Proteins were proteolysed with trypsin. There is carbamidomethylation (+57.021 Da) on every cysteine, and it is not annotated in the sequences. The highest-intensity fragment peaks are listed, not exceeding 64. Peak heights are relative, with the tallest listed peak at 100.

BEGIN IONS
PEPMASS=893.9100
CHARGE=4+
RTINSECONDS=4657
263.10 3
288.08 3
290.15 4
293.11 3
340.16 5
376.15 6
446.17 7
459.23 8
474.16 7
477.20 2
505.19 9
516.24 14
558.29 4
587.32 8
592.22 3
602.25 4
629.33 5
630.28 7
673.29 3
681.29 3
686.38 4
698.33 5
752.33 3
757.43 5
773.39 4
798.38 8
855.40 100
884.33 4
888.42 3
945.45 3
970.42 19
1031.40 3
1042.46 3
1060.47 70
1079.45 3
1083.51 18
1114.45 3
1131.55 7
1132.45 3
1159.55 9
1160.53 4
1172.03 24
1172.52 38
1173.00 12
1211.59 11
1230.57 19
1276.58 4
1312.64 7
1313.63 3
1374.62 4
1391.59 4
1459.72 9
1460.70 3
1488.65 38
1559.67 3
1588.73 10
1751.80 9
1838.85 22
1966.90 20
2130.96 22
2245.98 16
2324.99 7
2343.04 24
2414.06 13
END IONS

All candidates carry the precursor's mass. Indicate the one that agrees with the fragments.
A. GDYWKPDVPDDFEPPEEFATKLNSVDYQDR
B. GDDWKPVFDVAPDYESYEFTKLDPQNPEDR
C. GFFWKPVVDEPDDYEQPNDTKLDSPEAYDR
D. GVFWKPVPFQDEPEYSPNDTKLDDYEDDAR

GDDWKPVFDVAPDYESYEFTKLDPQNPEDR, candidate B.

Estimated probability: 99%
Peak labels:
263.10 int(FD)
288.08 b3
290.15 y2
293.11 int(YE)
340.16 int(PQN)
376.15 int(PDY)
446.17 a4
459.23 int(PVFD)
474.16 b4
477.20 y8-17^2+
505.19 int(PDYE)
516.24 y4
558.29 int(PVFDV)
592.22 int(PDYES)
602.25 b5
629.33 int(PVFDVA)
630.28 y5
681.29 b6-18
798.38 b7
855.40 y7
945.45 b8
970.42 y8
1042.46 b9-18
1060.47 b9
1083.51 y9
1131.55 a10
1159.55 b10
1172.03 y19^2+
1172.52 y29^3+
1173.00 b20-17^2+
1211.59 y10
1230.57 b11
1312.64 y11
1459.72 y12
1588.73 y13
1751.80 y14
1838.85 y15
2130.96 y17
2245.98 y18
2324.99 y19-18
2343.04 y19
2414.06 y20